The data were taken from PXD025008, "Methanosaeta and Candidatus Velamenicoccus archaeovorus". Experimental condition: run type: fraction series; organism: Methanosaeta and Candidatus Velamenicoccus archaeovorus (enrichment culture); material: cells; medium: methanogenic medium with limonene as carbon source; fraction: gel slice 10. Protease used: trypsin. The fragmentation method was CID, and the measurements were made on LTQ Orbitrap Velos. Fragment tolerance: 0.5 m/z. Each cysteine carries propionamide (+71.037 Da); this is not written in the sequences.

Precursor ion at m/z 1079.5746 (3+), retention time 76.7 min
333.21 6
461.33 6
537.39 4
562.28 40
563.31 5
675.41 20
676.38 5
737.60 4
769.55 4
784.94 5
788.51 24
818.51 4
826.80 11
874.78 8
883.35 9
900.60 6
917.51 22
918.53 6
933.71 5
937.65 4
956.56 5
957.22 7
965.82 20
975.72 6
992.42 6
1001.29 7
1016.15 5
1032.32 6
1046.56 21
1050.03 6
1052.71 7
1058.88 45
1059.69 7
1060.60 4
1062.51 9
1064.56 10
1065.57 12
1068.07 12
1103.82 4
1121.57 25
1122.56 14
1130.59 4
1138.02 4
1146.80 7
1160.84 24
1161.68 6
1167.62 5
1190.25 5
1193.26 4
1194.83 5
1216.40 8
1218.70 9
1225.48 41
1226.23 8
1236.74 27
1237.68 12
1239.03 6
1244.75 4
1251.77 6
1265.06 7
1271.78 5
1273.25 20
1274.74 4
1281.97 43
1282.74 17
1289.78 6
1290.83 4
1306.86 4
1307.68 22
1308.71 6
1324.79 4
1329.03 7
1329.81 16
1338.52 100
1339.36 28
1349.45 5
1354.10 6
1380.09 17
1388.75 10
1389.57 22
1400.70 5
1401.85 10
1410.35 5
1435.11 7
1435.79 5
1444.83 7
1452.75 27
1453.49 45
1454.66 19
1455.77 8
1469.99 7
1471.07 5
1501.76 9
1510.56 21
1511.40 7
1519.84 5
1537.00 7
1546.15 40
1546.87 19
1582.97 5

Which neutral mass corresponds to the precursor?
Taking the proton mass 1.00728 off the m/z and then multiplying by 3 gives 3235.702 Da.

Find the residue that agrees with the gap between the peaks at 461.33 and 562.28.
The two peaks differ by 100.95; this matches threonine (T), residue mass 101.05.

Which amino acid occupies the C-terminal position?
The residue is lysine (K).

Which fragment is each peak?
y3	333.21
y4	461.33
y5	562.28
y5 isotope	563.31
y6	675.41
y6 isotope	676.38
y7	788.51
b8	818.51
y8	917.51
y8 isotope	918.53
b18 2+	965.82
y19 2+	1032.32
b10	1046.56
b20 2+	1058.88
y9	1064.56
y10	1121.57
y10 isotope	1122.56
b22 2+	1160.84
b23-H2O 2+	1216.40
y11-H2O	1218.70
b23 2+	1225.48
y11	1236.74
y11 isotope	1237.68
b12	1271.78
b24 2+	1281.97
y12	1307.68
y12 isotope	1308.71
b25 2+	1338.52
b26 2+	1388.75
y26 2+	1410.35
b27 2+ or b14-NH3	1452.75
b28-NH3 2+ or b28-H2O 2+	1501.76
b28 2+ or y28-H2O 2+	1510.56
b29 2+	1546.15
b15	1582.97

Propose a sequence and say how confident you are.
AQAFLADTEVKPVVLSLFADGFELLTQDAK [very strong]

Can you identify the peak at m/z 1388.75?
mz=1388.75; ion=b26 2+; description=the first 26 residues (AQAFLADTEVKPVVLSLFADGFELLT), charge 2+

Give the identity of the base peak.
m/z 1338.52 is b25 2+: the first 25 residues (AQAFLADTEVKPVVLSLFADGFELL), charge 2+.

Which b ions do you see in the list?
b8, b10, b12, b15, b18, b20, b22, b23, b24, b25, b26 and b29.